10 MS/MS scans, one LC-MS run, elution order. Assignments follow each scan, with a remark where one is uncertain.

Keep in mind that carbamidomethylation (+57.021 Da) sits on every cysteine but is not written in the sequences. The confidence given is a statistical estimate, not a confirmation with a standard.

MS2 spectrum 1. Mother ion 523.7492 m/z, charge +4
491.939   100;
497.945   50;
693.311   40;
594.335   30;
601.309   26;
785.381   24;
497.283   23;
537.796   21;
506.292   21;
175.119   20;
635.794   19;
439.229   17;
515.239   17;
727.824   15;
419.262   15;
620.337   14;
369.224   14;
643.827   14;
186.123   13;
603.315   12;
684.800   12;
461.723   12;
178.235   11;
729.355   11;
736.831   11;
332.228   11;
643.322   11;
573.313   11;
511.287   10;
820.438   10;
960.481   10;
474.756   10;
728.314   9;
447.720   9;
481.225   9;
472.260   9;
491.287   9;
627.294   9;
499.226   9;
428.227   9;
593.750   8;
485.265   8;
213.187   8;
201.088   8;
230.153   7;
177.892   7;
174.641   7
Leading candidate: EREEQIHFSNDSNSSGKK (0.90)
Fragment assignments: {"y3": 332.23, "y4": 419.26, "b7²⁺": 461.72, "y5": 506.29, "y6-NH3": 603.32, "y6": 620.34, "b10²⁺": 635.79, "b11-NH3²⁺": 684.80, "b11²⁺": 693.31, "b12-H2O²⁺": 727.82, "b12-NH3²⁺": 728.31, "b12²⁺": 736.83, "b6": 785.38}

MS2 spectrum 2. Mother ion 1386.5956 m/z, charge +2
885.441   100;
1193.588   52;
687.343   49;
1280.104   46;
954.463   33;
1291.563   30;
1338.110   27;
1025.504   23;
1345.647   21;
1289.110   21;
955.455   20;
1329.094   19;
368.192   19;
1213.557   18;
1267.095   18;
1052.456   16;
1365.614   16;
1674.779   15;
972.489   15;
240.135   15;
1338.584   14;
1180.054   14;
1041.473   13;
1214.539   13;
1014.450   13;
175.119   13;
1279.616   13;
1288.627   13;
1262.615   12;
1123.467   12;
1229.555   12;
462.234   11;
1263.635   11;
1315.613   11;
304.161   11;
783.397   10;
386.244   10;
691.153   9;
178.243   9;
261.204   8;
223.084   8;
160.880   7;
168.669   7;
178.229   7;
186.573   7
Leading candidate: AKPAAQSEEETATS[+79.9663]PAAS[+79.9663]PTPQSAER (0.85)
From protein: Eukaryotic translation initiation factor 3 subunit B (Eif3b, Q8JZQ9)
Fragment assignments: {"y1": 175.12, "internal PAA": 240.14, "y2": 304.16, "internal PAAQ": 368.19, "y4": 462.23, "y6": 687.34, "b8": 783.40, "y8": 885.44, "y9-H3PO4": 954.46, "y10-H3PO4": 1025.50, "b10": 1041.47, "y9": 1052.46, "y10": 1123.47, "y12-H3PO4": 1193.59, "b12": 1213.56, "y12": 1291.56}

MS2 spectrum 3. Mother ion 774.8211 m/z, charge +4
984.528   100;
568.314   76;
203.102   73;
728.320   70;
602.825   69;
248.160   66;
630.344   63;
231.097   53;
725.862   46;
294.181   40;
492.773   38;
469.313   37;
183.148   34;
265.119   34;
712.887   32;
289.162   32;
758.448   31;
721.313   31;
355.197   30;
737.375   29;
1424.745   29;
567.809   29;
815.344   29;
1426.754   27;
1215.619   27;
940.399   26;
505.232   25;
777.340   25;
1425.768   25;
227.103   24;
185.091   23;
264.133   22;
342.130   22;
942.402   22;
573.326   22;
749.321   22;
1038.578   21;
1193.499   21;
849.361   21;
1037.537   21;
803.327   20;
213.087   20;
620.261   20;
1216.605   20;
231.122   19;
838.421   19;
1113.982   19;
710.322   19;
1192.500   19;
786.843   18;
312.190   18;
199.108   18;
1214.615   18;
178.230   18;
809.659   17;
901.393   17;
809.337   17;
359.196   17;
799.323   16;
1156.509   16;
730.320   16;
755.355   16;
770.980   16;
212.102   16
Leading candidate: EY[+79.9663]VSNDATQSDDEEKLQSQQTDTDGGR (0.40); EYVS[+79.9663]NDATQSDDEEKLQSQQTDTDGGR (0.10)
Same sequence; the site is what is uncertain.
Fragment assignments (top candidate): {"y3": 289.16, "y5": 505.23, "y6": 620.26, "y7": 721.31, "y8": 849.36, "y11": 1192.50, "y11 isotope": 1193.50}

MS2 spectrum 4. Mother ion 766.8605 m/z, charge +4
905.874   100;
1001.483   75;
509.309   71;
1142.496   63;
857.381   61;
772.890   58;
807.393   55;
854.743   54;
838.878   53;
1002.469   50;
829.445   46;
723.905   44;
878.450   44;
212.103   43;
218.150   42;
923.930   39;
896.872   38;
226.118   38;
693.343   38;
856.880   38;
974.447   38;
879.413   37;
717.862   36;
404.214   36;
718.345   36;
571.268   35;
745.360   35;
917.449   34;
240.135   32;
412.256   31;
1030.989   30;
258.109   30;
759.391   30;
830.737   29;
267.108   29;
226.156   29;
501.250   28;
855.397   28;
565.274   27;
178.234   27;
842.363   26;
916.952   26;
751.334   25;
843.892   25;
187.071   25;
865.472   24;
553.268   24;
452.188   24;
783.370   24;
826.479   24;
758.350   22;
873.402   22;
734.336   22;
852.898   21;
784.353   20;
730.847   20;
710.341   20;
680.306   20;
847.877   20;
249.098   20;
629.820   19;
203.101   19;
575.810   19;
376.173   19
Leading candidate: EHANIDAQSGSQAPNPSTTIS[+79.9663]PGKSPPPAK (0.45); EHANIDAQSGSQAPNPS[+79.9663]TTISPGKSPPPAK (0.15); EHANIDAQSGSQAPNPSTT[+79.9663]ISPGKSPPPAK (0.10); EHANIDAQSGSQAPNPST[+79.9663]TISPGKSPPPAK (0.10)
Same sequence; the site is what is uncertain.
From protein: NAD-dependent protein deacetylase sirtuin-2 (Sirt2, Q8VDQ8)
Fragment assignments (top candidate): {"y2": 218.15, "b2-H2O": 249.10, "b2": 267.11, "b7²⁺": 376.17, "y4": 412.26, "b4": 452.19, "y5": 509.31, "b5": 565.27, "b6": 680.31, "y15-H3PO4²⁺": 723.91, "b7": 751.33, "y15²⁺": 772.89, "y17-H3PO4²⁺": 829.45, "y17²⁺": 878.45, "b22²⁺": 1142.50}

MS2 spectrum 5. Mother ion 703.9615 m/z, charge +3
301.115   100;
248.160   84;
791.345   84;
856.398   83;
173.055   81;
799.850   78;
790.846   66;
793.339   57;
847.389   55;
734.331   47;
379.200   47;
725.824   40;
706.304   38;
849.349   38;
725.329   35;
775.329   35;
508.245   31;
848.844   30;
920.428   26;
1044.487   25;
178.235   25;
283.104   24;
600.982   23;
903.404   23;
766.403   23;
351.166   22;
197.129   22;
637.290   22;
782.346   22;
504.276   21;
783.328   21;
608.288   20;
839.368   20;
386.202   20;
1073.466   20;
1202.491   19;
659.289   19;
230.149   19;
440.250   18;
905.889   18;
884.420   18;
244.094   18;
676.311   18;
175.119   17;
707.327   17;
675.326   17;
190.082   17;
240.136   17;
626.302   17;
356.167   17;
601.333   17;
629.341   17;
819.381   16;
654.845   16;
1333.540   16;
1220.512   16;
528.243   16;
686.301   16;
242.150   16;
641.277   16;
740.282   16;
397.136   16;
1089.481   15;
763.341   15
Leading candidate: GDQLMNRQEFSS[+79.9663]EEMTK (0.80); GDQLMNRQEFS[+79.9663]SEEMTK (0.15)
Same sequence; the site is what is uncertain.
Fragment assignments (top candidate): {"b2": 173.06, "y2-H2O": 230.15, "internal QL": 242.15, "internal DQ": 244.09, "y2": 248.16, "b3-H2O": 283.10, "b3": 301.12, "y3": 379.20, "y4": 508.25, "y5": 637.29, "b6-H2O": 641.28, "b6": 659.29, "y6-H3PO4": 706.30, "y12-H3PO4²⁺": 734.33, "y12²⁺": 783.33, "y7-H3PO4": 793.34, "y13-H3PO4²⁺": 799.85, "y13²⁺": 848.84, "y13²⁺ isotope": 849.35, "y14-H3PO4²⁺": 856.40, "y15-H3PO4²⁺": 920.43}

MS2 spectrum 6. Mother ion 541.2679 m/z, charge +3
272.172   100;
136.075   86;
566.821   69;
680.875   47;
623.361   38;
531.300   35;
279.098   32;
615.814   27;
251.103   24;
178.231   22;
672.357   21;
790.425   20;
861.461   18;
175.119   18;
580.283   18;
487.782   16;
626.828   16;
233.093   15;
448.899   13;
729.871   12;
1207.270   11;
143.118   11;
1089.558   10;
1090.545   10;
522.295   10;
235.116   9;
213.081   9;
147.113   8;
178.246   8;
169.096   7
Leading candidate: YDLASHLGIRGS[+79.9663]PR (0.99)
From protein: Microtubule cross-linking factor 3 (Mtcl3, Q6NZL0)
Fragment assignments: {"immonium Y": 136.08, "y1": 175.12, "a2": 251.10, "y2": 272.17, "b2": 279.10, "y9-H3PO4²⁺": 487.78, "y10-H3PO4²⁺": 531.30, "y11-H3PO4²⁺": 566.82, "y10²⁺": 580.28, "y11²⁺": 615.81, "y12-H3PO4²⁺": 623.36, "b12-H3PO4²⁺": 626.83, "y12²⁺": 672.36, "y13-H3PO4²⁺": 680.88, "y13²⁺": 729.87}

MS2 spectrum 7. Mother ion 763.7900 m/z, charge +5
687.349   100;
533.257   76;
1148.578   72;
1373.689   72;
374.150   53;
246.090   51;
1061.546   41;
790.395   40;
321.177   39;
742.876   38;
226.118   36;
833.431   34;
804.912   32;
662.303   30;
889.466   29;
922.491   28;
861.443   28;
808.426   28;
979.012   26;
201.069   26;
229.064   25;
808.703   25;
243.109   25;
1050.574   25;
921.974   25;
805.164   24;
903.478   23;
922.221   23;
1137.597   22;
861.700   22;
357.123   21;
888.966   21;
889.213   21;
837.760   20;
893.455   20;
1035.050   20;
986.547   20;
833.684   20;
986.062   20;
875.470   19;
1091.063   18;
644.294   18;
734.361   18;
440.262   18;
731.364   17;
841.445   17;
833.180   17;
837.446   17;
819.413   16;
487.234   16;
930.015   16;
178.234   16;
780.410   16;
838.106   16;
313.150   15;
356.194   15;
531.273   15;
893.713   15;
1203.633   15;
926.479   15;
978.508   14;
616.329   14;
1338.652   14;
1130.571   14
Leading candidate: MNQLLS[+79.9663]RTPALSPQRPLTTQQPQSGTLKEPDSSK (0.85)
From protein: Synapsin-2 (Syn2, Q64332)
Fragment assignments: {"internal PQ": 226.12, "b2-NH3": 229.06, "internal NQ": 243.11, "b2": 246.09, "internal SPQ": 313.15, "y3": 321.18, "internal NQL": 356.19, "b3-NH3": 357.12, "b3": 374.15, "b4": 487.23, "y10²⁺": 531.27, "y5": 533.26, "y6-H2O": 644.29, "y6": 662.30, "y13²⁺": 687.35, "y7": 790.40, "y22³⁺": 808.43, "y8": 903.48, "y10": 1061.55, "y20-NH3²⁺": 1091.06, "y11-H2O": 1130.57, "y11": 1148.58, "y13": 1373.69}

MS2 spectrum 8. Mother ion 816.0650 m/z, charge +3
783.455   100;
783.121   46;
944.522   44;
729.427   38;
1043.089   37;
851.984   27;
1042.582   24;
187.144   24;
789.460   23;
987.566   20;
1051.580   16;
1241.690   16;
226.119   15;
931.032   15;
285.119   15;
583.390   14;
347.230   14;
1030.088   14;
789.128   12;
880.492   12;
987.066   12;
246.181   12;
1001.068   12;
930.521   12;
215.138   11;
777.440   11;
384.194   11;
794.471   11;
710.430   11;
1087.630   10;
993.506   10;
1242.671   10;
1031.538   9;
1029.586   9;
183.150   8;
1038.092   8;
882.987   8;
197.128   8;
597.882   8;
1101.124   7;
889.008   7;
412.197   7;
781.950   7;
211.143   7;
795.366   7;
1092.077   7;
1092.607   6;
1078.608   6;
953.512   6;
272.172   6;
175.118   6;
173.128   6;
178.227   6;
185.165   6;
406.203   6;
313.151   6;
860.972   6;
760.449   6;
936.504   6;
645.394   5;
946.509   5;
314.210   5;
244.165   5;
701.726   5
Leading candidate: S[+79.9663]QSVPGAWPGASPLSSQPLLGSSR (0.45); SQSVPGAWPGAS[+79.9663]PLSSQPLLGSSR (0.35); SQS[+79.9663]VPGAWPGASPLSSQPLLGSSR (0.10)
Same sequence; the site is what is uncertain.
From protein: Tensin-1 (Tns1, E9Q0S6)
Fragment assignments (top candidate): {"y1": 175.12, "b3-H3PO4": 285.12, "b4-H3PO4": 384.19, "y4": 406.20, "y7": 729.43, "b8-H3PO4": 795.37, "y9": 944.52, "y10": 1031.54, "y12": 1241.69}

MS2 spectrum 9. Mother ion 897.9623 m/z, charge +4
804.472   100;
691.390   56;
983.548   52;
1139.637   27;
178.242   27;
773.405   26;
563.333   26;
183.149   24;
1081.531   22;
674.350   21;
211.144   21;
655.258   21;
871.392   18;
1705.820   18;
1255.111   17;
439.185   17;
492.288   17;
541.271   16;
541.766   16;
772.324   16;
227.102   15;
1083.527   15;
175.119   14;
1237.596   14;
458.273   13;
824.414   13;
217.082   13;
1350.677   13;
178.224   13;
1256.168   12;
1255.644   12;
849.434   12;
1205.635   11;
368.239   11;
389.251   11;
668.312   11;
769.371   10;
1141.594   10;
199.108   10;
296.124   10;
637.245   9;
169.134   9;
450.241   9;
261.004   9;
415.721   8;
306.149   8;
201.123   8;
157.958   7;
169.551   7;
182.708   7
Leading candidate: LIQHAQIPPEDSEIITNMAHLGVPIVTDS[+79.9663]TLR (0.85)
From protein: Syntaxin-binding protein 1 (Stxbp1, O08599)
Fragment assignments: {"y1": 175.12, "internal IP-CO": 183.15, "internal PE-CO": 199.11, "internal VT": 201.12, "internal IP": 211.14, "internal SE": 217.08, "internal PE": 227.10, "y3": 389.25, "internal PPED": 439.19, "y4-H3PO4": 458.27, "b4": 492.29, "y9²⁺": 541.27, "b5": 563.33, "internal PPEDSE": 655.26, "b6": 691.39, "y6": 772.32, "y7-H3PO4": 773.41, "b7": 804.47, "y7": 871.39, "y9-H3PO4": 983.55, "y9": 1081.53, "y11-H3PO4": 1139.64}

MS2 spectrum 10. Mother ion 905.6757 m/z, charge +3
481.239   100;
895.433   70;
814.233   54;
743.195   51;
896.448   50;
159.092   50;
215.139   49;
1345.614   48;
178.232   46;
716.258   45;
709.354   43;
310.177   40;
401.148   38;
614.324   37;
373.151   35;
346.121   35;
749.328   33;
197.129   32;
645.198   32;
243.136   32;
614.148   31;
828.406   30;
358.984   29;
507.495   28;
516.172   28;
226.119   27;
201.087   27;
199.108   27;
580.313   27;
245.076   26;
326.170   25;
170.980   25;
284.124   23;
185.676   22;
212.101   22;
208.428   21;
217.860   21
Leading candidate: [+42.0106]-S[+79.9663]GS[+79.9663]YDEASEEITDSFWEVGNYK (0.40); [+42.0106]-S[+79.9663]GSY[+79.9663]DEASEEITDSFWEVGNYK (0.35); [+42.0106]-SGS[+79.9663]Y[+79.9663]DEASEEITDSFWEVGNYK (0.15)
Same sequence; the site is what is uncertain.
From protein: Protein kinase C and casein kinase substrate in neurons protein 1 (Pacsin1, Q61644)
Fragment assignments (top candidate): {"immonium W": 159.09, "y2": 310.18, "y4": 481.24, "y5": 580.31, "b5-H3PO4": 614.15, "y6": 709.35, "b6-H3PO4": 743.20, "b7-H3PO4": 814.23, "y7": 895.43, "y11": 1345.61}

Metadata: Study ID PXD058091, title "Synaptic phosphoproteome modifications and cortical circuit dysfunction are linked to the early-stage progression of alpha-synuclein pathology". Species sampled: Mus musculus. Conditions of this sample: strain: C57; material: sensorimotor cortex homogenate; treatment: alpha-synuclein preformed fibrils; time: 3 months post-injection; extract: phosphopeptide enrichment (PolyMAC). The protease used was trypsin. MS instrument: Orbitrap Fusion Lumos | fragmentation: HCD.